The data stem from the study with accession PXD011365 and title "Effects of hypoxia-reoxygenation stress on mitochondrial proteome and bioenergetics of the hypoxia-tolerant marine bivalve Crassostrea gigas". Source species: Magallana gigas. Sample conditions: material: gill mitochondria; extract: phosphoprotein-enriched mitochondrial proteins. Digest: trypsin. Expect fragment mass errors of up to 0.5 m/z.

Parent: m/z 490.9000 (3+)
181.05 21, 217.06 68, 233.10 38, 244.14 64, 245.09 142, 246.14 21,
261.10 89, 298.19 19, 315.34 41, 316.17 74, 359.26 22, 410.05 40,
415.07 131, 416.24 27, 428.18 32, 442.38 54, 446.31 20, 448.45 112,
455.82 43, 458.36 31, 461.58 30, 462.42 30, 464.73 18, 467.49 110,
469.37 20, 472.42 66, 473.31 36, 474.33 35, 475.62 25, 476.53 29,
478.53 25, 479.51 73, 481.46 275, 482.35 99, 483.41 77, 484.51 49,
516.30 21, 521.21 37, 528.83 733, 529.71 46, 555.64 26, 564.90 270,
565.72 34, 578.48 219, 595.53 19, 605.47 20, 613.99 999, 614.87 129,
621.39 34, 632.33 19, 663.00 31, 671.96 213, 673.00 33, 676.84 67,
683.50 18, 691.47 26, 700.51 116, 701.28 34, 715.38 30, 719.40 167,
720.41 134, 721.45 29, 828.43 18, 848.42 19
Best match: AGDVYHIGHSC[+57.0215]VR
Reliability: 99%
Calculated monoisotopic mass: 1469.6834 Da
Error: -3.5 ppm
Explained intensity: 37%
Observed mass: 1469.678 Da
Order not fixed by the main ion series: Y5-H6, G8-H9, S10-R13
Assigned peaks:
y4 521.21
y4 2+ 261.10
y6 715.38
y7 828.43
y7 2+ 415.07
y9 2+ 564.90
y10 2+ 613.99
y11 2+ 671.96
y11 3+ 448.45
y12 2+ 700.51
b3 244.14